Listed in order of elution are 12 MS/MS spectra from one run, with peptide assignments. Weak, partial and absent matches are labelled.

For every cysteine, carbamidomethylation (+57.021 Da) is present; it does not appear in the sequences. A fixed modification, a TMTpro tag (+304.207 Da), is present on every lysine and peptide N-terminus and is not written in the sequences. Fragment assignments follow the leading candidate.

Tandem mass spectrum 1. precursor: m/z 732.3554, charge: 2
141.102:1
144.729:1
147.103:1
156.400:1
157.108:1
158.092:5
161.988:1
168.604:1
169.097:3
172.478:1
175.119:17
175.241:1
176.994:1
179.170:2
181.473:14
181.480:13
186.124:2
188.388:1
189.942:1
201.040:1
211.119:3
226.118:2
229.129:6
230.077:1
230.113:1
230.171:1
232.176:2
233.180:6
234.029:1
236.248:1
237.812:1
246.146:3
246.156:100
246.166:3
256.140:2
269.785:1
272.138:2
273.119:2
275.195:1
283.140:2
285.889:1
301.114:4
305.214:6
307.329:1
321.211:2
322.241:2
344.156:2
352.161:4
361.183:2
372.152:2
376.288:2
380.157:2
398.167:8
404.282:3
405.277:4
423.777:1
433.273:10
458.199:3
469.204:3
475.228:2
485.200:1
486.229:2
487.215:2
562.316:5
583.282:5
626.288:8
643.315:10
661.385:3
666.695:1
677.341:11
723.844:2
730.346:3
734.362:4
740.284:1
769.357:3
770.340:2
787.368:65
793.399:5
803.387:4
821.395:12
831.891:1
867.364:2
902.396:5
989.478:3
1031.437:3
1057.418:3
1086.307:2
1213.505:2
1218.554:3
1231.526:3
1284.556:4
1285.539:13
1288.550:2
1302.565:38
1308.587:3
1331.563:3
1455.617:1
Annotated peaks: 175.119 is y_1, 246.156 is y_2, 361.183 is y_3, 475.228 is y_5, 643.315 is y_7, 730.346 is y_8, 787.368 is y_9, 902.396 is y_10, 1031.437 is y_11, 433.273 is b_1, 562.316 is b_2, 677.341 is b_3, 734.362 is b_4, 821.395 is b_5, 989.478 is b_7, 1218.554 is b_10, 157.108 is y_1-H2O, 158.092 is y_1-NH3, 229.129 is y_2-NH3, 344.156 is y_3-NH3, 458.199 is y_5-NH3, 626.288 is y_7-NH3, 769.357 is y_9-H2O, 770.340 is y_9-NH3, 803.387 is b_5-H2O, 405.277 is a_1, 793.399 is a_5, 723.844 is precursor-NH3^2, 141.102 is internal PA-CO, 169.097 is internal PA, 226.118 is internal PAG, 230.077 is internal GGD, 283.140 is internal PAGG, 301.114 is internal AGGD, 398.167 is internal PAGGD, 469.204 is internal PAGGDA, 305.214 is intact tag
Candidate: QEN(+0.98)GSPAGGDAR, 0.99

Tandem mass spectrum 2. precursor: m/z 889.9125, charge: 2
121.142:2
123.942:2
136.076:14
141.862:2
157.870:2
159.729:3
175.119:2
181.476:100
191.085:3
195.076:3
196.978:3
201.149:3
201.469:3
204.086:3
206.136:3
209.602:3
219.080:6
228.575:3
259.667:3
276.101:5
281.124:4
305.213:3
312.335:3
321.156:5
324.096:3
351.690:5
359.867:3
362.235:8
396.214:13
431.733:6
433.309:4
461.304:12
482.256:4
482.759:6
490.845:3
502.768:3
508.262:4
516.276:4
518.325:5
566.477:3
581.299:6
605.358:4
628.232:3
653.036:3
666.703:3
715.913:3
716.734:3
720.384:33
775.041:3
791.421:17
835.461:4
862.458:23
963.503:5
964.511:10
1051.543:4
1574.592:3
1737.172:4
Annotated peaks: 362.235 is b_1, 461.304 is b_2, 518.325 is b_3, 605.358 is b_4, 720.384 is b_5, 791.421 is b_6, 862.458 is b_7, 963.503 is b_8, 433.309 is a_2, 276.101 is internal M(+15.99)AG, 136.076 is immonium Y, 305.213 is intact tag
Candidate: GVGSN(+0.98)AATSQM(+15.99)AGGYS, 0.99

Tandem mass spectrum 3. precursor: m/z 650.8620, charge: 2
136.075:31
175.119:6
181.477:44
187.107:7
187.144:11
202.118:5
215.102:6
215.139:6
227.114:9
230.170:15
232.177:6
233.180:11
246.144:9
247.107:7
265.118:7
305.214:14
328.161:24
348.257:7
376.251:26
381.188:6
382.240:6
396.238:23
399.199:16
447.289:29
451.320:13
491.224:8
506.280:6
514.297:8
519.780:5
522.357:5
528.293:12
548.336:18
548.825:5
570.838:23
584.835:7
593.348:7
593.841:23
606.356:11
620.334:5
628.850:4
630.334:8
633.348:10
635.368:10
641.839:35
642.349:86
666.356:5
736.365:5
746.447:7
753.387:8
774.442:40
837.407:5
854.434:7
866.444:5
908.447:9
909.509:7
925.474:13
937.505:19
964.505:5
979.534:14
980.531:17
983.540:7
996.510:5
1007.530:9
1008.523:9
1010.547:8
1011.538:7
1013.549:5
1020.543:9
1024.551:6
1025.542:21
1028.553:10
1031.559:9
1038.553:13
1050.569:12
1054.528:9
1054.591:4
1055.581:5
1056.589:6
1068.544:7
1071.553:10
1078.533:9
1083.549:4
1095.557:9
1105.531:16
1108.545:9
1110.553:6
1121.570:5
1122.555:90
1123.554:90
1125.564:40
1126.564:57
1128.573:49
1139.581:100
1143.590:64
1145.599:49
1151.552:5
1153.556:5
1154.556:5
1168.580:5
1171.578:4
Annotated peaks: 246.144 is y_2, 666.356 is y_5, 753.387 is y_6, 854.434 is y_7, 925.474 is y_8, 376.251 is b_1, 447.289 is b_2, 548.336 is b_3, 635.368 is b_4, 396.238 is b_5^2, 1055.581 is b_7, 528.293 is b_7^2, 584.835 is b_8^2, 736.365 is y_6-NH3, 837.407 is y_7-NH3, 908.447 is y_8-NH3, 774.442 is b_5-NH3, 937.505 is b_6-NH3, 1038.553 is b_7-NH3, 519.780 is b_7-NH3^2, 348.257 is a_1, 642.349 is precursor-NH3^2, 136.075 is immonium Y, 305.214 is intact tag, 1056.589 is b_7 M+1
Candidate: AATSRYTLN, 0.99

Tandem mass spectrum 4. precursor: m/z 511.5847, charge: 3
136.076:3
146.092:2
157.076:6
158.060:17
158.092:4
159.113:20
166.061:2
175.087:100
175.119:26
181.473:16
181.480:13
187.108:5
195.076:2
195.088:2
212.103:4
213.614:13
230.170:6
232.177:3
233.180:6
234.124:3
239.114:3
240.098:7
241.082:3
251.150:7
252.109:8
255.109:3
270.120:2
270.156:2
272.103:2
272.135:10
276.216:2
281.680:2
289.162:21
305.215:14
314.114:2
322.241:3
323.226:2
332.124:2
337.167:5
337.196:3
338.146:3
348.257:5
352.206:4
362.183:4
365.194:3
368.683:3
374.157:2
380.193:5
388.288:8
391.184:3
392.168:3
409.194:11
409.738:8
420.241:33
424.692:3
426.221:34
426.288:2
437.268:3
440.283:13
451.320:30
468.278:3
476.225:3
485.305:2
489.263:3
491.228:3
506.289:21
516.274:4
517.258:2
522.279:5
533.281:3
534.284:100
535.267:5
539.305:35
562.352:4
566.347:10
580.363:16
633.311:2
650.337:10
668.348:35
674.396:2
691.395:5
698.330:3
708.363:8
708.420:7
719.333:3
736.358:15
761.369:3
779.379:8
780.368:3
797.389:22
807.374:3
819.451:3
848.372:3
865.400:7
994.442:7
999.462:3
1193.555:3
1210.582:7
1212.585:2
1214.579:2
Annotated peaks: 175.119 is y_1, 289.162 is y_2, 426.221 is y_3, 213.614 is y_3^2, 539.305 is y_4, 270.156 is y_4^2, 668.348 is y_5, 797.389 is y_6, 999.462 is y_7, 420.241 is b_1, 534.284 is b_2, 736.358 is b_3, 865.400 is b_4, 994.442 is b_5, 158.092 is y_1-NH3, 272.135 is y_2-NH3, 409.194 is y_3-NH3, 522.279 is y_4-NH3, 650.337 is y_5-H2O, 779.379 is y_6-H2O, 780.368 is y_6-NH3, 491.228 is y_7-H2O^2, 516.274 is b_2-H2O, 517.258 is b_2-NH3, 719.333 is b_3-NH3, 848.372 is b_4-NH3, 506.289 is a_2, 708.363 is a_3, 251.150 is internal LH, 252.109 is internal HN, 314.114 is internal W(+15.99)E-H2O, 332.124 is internal W(+15.99)E, 362.183 is internal ELH-H2O, 365.194 is internal LHN, 380.193 is internal ELH, 305.215 is intact tag
Candidate: DNW(+15.99)EELHNR, 0.90

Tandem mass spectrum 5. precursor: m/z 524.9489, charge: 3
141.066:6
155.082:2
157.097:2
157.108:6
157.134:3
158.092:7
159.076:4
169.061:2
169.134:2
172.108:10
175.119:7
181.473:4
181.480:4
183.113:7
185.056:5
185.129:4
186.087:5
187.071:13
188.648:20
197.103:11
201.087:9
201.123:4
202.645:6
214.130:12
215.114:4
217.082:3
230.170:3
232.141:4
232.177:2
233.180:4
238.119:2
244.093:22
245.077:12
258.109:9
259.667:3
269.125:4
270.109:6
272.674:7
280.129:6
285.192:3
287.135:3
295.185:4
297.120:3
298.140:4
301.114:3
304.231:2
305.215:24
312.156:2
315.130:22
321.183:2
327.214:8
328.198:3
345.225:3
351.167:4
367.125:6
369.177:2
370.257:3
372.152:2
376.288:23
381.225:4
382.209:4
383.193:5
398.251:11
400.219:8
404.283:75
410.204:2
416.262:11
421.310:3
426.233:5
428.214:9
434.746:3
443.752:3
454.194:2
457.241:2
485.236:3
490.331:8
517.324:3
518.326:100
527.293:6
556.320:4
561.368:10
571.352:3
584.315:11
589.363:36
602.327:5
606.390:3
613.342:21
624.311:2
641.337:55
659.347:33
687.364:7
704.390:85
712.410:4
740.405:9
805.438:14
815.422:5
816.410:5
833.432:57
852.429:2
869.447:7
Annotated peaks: no ion series assigned
Candidate: none found

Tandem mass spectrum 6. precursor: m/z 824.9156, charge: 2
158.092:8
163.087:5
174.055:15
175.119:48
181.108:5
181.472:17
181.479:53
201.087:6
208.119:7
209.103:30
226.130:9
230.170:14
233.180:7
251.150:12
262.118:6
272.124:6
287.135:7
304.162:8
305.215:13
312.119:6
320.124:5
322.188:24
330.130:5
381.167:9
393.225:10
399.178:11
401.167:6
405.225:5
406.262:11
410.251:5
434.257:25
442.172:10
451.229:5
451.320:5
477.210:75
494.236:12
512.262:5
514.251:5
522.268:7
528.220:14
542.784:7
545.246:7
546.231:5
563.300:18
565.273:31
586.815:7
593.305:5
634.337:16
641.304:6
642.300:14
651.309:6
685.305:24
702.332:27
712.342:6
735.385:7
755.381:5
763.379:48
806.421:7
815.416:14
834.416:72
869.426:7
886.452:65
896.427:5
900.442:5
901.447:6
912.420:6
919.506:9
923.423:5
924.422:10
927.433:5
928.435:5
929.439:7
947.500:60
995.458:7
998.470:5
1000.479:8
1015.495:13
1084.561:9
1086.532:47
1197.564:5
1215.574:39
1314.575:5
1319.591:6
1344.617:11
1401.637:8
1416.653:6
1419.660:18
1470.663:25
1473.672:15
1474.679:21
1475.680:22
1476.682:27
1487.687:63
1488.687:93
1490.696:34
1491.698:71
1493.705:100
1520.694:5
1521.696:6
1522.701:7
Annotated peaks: 175.119 is y_1, 304.162 is y_2, 494.236 is y_3, 565.273 is y_4, 702.332 is y_5, 815.416 is y_6, 886.452 is y_7, 1015.495 is y_8, 1086.532 is y_9, 1215.574 is y_10, 434.257 is b_1, 563.300 is b_2, 634.337 is b_3, 763.379 is b_4, 834.416 is b_5, 947.500 is b_6, 1084.561 is b_7, 542.784 is b_7^2, 158.092 is y_1-NH3, 287.135 is y_2-NH3, 477.210 is y_3-NH3, 685.305 is y_5-NH3, 869.426 is y_7-NH3, 998.470 is y_8-NH3, 1197.564 is y_10-H2O, 406.262 is a_1, 735.385 is a_4, 806.421 is a_5, 919.506 is a_6, 181.108 is internal HA-CO, 201.087 is internal EA, 209.103 is internal HA, 251.150 is internal LH, 262.118 is internal AW(+3.99), 272.124 is internal AEA, 312.119 is internal EAE-H2O, 320.124 is internal W(+3.99)E, 322.188 is internal ALH, 330.130 is internal EAE, 393.225 is internal ALHA, 399.178 is internal HAW(+3.99), 401.167 is internal EAEA, 451.229 is internal EALH, 512.262 is internal LHAW(+3.99), 528.220 is internal HAW(+3.99)E, 305.215 is intact tag
Candidate: EEAEALHAW(+3.99)ER, 0.90

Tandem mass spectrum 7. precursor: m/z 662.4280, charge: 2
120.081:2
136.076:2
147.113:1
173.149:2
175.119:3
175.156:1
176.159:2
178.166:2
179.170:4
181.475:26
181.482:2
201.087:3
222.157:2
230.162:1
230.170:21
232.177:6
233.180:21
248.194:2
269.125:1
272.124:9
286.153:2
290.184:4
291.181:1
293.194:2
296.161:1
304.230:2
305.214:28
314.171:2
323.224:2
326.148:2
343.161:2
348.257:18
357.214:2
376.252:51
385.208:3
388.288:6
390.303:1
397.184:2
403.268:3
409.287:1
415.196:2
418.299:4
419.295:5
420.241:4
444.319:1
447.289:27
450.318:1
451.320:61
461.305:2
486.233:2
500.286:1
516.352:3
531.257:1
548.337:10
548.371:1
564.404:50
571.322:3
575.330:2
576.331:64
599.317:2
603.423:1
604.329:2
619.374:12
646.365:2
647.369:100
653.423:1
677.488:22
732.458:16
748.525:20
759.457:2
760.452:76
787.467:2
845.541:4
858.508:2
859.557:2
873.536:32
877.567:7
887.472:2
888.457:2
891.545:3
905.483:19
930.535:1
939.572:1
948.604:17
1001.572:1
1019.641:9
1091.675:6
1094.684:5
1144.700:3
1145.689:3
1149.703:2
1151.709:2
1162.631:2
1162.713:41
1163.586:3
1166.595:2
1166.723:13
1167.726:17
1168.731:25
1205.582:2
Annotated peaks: 451.320 is y_1, 564.404 is y_2, 677.488 is y_3, 748.525 is y_4, 877.567 is y_5, 948.604 is y_6, 376.252 is b_1, 447.289 is b_2, 576.331 is b_3, 647.369 is b_4, 760.452 is b_5, 873.536 is b_6, 859.557 is y_5-H2O, 348.257 is a_1, 419.295 is a_2, 548.337 is a_3, 619.374 is a_4, 732.458 is a_5, 845.541 is a_6, 653.423 is precursor-H2O^2, 201.087 is internal AE, 272.124 is internal AEA, 296.161 is internal EAL-H2O, 314.171 is internal EAL, 385.208 is internal AEAL, 305.214 is intact tag
Candidate: AAEALLK, 0.50; or AAEAILK, 0.50

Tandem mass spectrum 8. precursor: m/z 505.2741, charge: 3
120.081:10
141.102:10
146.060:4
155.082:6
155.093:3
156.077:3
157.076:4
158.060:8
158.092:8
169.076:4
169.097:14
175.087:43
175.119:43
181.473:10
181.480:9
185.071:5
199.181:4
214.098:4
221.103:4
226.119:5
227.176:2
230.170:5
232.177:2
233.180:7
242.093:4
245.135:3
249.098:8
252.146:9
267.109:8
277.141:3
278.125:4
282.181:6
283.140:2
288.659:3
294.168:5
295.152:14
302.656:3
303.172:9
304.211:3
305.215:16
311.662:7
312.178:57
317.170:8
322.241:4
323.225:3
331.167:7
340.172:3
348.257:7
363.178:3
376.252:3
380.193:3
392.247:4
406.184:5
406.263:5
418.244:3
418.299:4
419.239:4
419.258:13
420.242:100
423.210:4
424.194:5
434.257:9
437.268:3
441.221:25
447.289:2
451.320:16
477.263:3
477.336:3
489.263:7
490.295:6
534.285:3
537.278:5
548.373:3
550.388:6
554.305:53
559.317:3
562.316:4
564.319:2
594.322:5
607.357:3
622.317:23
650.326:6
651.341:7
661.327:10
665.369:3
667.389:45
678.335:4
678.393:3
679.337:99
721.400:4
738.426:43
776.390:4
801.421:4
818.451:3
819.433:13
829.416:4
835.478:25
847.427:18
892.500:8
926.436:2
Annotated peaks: 175.119 is y_1, 312.178 is y_2, 441.221 is y_3, 554.305 is y_4, 667.389 is y_5, 738.426 is y_6, 835.478 is y_7, 418.244 is y_7^2, 892.500 is y_8, 420.242 is b_1, 622.317 is b_2, 679.337 is b_3, 776.390 is b_4, 847.427 is b_5, 158.092 is y_1-NH3, 294.168 is y_2-H2O, 295.152 is y_2-NH3, 423.210 is y_3-H2O, 424.194 is y_3-NH3, 537.278 is y_4-NH3, 721.400 is y_6-NH3, 818.451 is y_7-NH3, 661.327 is b_3-H2O, 829.416 is b_5-H2O, 392.247 is a_1, 594.322 is a_2, 651.341 is a_3, 819.433 is a_5, 141.102 is internal PA-CO, 155.082 is internal GP, 169.097 is internal PA, 199.181 is internal LL-CO, 226.119 is internal GPA, 227.176 is internal LL, 249.098 is internal EH-H2O, 267.109 is internal EH, 282.181 is internal PAL, 380.193 is internal LEH, 305.215 is intact tag
Candidate: DW(+15.99)GPALLEHR, 0.90

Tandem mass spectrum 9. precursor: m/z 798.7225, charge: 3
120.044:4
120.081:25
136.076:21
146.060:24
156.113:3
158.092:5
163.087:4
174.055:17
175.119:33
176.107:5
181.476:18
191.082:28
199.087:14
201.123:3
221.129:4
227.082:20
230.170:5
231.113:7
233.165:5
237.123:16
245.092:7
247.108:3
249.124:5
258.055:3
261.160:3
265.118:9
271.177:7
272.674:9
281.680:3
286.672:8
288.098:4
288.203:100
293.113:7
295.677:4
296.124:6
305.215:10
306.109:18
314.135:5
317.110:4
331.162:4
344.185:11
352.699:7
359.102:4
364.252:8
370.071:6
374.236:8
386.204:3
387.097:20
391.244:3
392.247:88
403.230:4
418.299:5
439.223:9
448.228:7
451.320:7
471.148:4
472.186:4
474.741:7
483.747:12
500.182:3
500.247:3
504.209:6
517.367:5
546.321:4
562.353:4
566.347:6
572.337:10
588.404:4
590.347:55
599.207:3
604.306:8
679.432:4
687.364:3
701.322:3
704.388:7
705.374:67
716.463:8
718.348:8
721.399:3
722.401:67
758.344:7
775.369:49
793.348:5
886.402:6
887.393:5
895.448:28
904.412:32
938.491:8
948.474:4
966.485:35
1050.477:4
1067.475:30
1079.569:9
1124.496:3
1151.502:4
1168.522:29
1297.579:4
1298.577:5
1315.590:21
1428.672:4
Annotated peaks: 175.119 is y_1, 288.203 is y_2, 403.230 is y_3, 604.306 is y_5, 718.348 is y_6, 775.369 is y_7, 904.412 is y_8, 1067.475 is y_9, 1168.522 is y_10, 1315.590 is y_11, 1428.672 is y_12, 392.247 is b_1, 590.347 is b_3, 705.374 is b_4, 895.448 is b_5, 966.485 is b_6, 1079.569 is b_7, 158.092 is y_1-NH3, 271.177 is y_2-NH3, 386.204 is y_3-NH3, 500.247 is y_4-NH3, 701.322 is y_6-NH3, 758.344 is y_7-NH3, 886.402 is y_8-H2O, 887.393 is y_8-NH3, 1151.502 is y_10-NH3, 1297.579 is y_11-H2O, 1298.577 is y_11-NH3, 572.337 is b_3-H2O, 687.364 is b_4-H2O, 948.474 is b_6-H2O, 364.252 is a_1, 562.353 is a_3, 938.491 is a_6, 221.129 is internal FT-CO, 231.113 is internal FT-H2O, 233.165 is internal LF-CO, 237.123 is internal TY-CO, 247.108 is internal TY-H2O, 249.124 is internal FT, 261.160 is internal LF, 265.118 is internal TY, 293.113 is internal YE, 296.124 is internal PTD-H2O, 306.109 is internal DW(+3.99), 314.135 is internal PTD, 317.110 is internal SND, 504.209 is internal PTDW(+3.99), 120.081 is immonium F, 136.076 is immonium Y, 305.215 is intact tag
Candidate: SPTDW(+3.99)ALFTYEGNSNDIR, 0.90

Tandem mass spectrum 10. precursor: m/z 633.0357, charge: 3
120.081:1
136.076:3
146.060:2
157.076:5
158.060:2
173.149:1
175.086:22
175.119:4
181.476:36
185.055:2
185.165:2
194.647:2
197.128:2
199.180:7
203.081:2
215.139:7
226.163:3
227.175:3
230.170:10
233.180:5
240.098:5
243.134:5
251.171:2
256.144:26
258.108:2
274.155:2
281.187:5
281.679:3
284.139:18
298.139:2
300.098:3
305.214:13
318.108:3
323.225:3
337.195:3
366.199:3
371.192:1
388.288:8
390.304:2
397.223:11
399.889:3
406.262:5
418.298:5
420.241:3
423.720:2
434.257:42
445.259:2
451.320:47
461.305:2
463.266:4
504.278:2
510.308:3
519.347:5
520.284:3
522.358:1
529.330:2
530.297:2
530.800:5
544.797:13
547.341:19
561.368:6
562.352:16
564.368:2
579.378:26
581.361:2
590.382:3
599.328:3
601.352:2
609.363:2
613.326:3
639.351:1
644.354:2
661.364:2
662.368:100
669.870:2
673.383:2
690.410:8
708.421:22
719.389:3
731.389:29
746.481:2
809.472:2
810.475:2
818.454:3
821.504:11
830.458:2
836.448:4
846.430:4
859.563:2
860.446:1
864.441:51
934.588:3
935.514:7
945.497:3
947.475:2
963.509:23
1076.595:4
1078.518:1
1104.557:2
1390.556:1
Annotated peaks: 451.320 is y_1, 226.163 is y_1^2, 579.378 is y_2, 708.421 is y_3, 821.504 is y_4, 934.588 is y_5, 434.257 is b_1, 547.341 is b_2, 662.368 is b_3, 864.441 is b_4, 963.509 is b_5, 1076.595 is b_6, 561.368 is y_2-H2O, 562.352 is y_2-NH3, 281.679 is y_2-NH3^2, 690.410 is y_3-H2O, 609.363 is y_7-H2O^2, 529.330 is b_2-H2O, 644.354 is b_3-H2O, 846.430 is b_4-H2O, 945.497 is b_5-H2O, 406.262 is a_1, 519.347 is a_2, 836.448 is a_4, 935.514 is a_5, 199.180 is internal LL-CO, 215.139 is internal LE-CO, 227.175 is internal LL, 240.098 is internal EQ-H2O, 243.134 is internal LE, 258.108 is internal EQ, 318.108 is internal DW(+15.99), 371.192 is internal LEQ, 305.214 is intact tag
Candidate: EIDW(+15.99)VLLEQK, 0.90

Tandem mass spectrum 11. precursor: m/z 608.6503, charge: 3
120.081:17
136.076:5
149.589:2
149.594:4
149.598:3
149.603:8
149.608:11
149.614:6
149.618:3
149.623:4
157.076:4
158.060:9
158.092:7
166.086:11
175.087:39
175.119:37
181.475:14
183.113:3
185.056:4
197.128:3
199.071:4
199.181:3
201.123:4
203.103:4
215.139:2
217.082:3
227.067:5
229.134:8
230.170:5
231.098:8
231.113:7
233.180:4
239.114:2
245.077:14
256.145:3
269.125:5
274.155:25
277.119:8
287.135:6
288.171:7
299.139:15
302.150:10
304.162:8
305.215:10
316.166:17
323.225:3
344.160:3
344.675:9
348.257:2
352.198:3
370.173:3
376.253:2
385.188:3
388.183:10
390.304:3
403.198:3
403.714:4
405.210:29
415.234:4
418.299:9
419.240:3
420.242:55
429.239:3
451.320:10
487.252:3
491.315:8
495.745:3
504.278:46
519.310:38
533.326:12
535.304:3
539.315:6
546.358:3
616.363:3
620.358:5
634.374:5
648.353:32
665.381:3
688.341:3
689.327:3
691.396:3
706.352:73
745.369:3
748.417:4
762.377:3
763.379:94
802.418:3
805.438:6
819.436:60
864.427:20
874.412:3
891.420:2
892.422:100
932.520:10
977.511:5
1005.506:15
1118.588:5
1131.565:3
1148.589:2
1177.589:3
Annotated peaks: 175.119 is y_1, 304.162 is y_2, 405.210 is y_3, 504.278 is y_4, 706.352 is y_5, 819.436 is y_6, 932.520 is y_7, 420.242 is b_1, 519.310 is b_2, 648.353 is b_3, 763.379 is b_4, 892.422 is b_5, 1005.506 is b_6, 1118.588 is b_7, 158.092 is y_1-NH3, 287.135 is y_2-NH3, 388.183 is y_3-NH3, 487.252 is y_4-NH3, 688.341 is y_5-H2O, 689.327 is y_5-NH3, 344.675 is y_5-H2O^2, 745.369 is b_4-H2O, 874.412 is b_5-H2O, 491.315 is a_2, 620.358 is a_3, 864.427 is a_5, 977.511 is a_6, 183.113 is internal VT-H2O, 201.123 is internal VT, 203.103 is internal TE-CO, 217.082 is internal ED-CO, 227.067 is internal ED-H2O, 231.098 is internal TE, 245.077 is internal ED, 274.155 is internal W(+15.99)V-CO, 288.171 is internal LW(+15.99)-CO, 302.150 is internal W(+15.99)V, 316.166 is internal LW(+15.99), 385.188 is internal W(+15.99)VT-H2O, 403.198 is internal W(+15.99)VT, 415.234 is internal LW(+15.99)V, 305.215 is intact tag
Candidate: DVEDEILW(+15.99)VTER, 0.90

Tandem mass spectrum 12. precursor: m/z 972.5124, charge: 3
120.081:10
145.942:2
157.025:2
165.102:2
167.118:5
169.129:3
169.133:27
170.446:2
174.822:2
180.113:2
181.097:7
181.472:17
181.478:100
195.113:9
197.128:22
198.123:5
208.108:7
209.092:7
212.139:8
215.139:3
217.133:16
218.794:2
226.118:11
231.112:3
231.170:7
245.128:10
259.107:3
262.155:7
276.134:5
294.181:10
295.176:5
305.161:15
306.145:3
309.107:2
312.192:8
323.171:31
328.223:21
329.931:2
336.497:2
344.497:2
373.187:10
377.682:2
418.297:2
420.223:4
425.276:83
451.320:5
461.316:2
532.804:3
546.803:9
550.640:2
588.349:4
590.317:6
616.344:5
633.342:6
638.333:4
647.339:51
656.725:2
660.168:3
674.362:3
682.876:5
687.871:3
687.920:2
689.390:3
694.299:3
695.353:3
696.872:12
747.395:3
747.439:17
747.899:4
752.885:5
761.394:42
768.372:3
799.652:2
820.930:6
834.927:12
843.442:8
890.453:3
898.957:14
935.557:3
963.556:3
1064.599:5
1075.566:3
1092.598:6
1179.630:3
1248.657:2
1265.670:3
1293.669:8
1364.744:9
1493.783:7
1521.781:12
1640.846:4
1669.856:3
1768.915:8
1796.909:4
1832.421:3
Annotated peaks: 231.170 is y_2, 328.223 is y_3, 425.276 is y_4, 747.439 is y_7, 461.316 is b_1, 963.556 is b_7, 1092.598 is b_8, 546.803 is b_8^2, 1179.630 is b_9, 590.317 is b_9^2, 1293.669 is b_10, 647.339 is b_10^2, 696.872 is b_11^2, 1521.781 is b_12, 761.394 is b_12^2, 834.927 is b_13^2, 1796.909 is b_14, 898.957 is b_14^2, 689.390 is b_4-NH3, 1075.566 is b_8-NH3, 638.333 is b_10-H2O^2, 687.871 is b_11-H2O^2, 752.885 is b_12-NH3^2, 935.557 is a_7, 1064.599 is a_8, 1265.670 is a_10, 1493.783 is a_12, 1768.915 is a_14, 167.118 is internal PP-CO, 169.133 is internal PV-CO, 195.113 is internal PP, 197.128 is internal PV, 198.123 is internal QP-CO, 217.133 is internal PF-CO, 226.118 is internal QP, 245.128 is internal PF, 276.134 is internal FQ, 294.181 is internal PPV, 323.171 is internal QPP, 373.187 is internal FQP, 420.223 is internal PPQP, 616.344 is internal PPQPPV, 695.353 is internal PFQPPQ, 120.081 is immonium F
Candidate: RSSAGSLESNVEFQPFQPPQPPVL, 0.99

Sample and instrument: Species in the dataset: Homo sapiens and Mus musculus. The sample: run type: fraction series; material: hippocampus; tmt channels: wild type and Crbn knockout mice (4 each); fraction: 10. Protease used: trypsin. The mass spectrometer used was Orbitrap Eclipse, with HCD as the fragmentation method.